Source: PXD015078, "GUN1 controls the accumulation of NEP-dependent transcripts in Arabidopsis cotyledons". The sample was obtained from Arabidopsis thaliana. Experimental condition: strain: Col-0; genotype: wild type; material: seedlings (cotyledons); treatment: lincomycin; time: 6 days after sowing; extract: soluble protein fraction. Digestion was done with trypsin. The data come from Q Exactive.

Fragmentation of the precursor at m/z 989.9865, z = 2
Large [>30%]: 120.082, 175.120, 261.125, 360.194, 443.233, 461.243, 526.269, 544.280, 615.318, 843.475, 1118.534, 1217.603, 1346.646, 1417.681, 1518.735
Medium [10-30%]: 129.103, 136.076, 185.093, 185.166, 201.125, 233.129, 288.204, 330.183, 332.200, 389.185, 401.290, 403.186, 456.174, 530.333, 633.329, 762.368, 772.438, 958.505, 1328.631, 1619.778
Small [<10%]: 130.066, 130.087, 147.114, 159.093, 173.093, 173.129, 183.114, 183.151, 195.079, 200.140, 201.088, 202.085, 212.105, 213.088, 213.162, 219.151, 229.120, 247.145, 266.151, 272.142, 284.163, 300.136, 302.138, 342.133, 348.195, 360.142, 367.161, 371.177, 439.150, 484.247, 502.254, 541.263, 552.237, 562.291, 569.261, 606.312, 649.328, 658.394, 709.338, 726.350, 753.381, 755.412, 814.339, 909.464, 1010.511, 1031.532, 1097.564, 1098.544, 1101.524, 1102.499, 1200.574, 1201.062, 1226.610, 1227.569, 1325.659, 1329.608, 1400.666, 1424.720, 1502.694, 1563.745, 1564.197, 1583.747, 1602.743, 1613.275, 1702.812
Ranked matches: {"[Acetyl]-AFVTTAEVC[Carbamidomethyl]DANQELIR": "99%"}
Theoretical neutral mass: 1977.9466 Da | Mass error: +6.0 ppm | Share of listed intensity explained: 74% | Backbone bonds with an ion: 15 of 16 | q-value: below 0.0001 | Taxon: Arabidopsis thaliana
Interpreted peaks: F immonium 120.082 | internal TA 173.093 | internal VT-CO 173.129 | y1 175.120 | internal VT-H2O 183.114 | internal AE 201.088 | internal VT 201.125 | internal FV-CO 219.151 | internal EV 229.120 | a2 233.129 | internal FV 247.145 | b2 261.125 | y2 288.204 | internal TAE 302.138 | internal FVT-H2O 330.183 | a3 332.200 | internal FVT 348.195 | b3 360.194 | y3 401.290 | internal TTAE 403.186 | b4-H2O 443.233 | b4 461.243 | y4 530.333 | b5-H2O 544.280 | b5 562.291 | b6-H2O 615.318 | b6 633.329 | y5 658.394 | y6-NH3 755.412 | b7 762.368 | y6 772.438 | y7 843.475 | y8 958.505 | y9 1118.534 | y10-NH3 1200.574 | y10 1217.603 | y11-H2O 1328.631 | y11-NH3 1329.608 | y11 1346.646 | y12-NH3 1400.666 | y12 1417.681 | y13 1518.735 | y14-NH3 1602.743 | y14 1619.778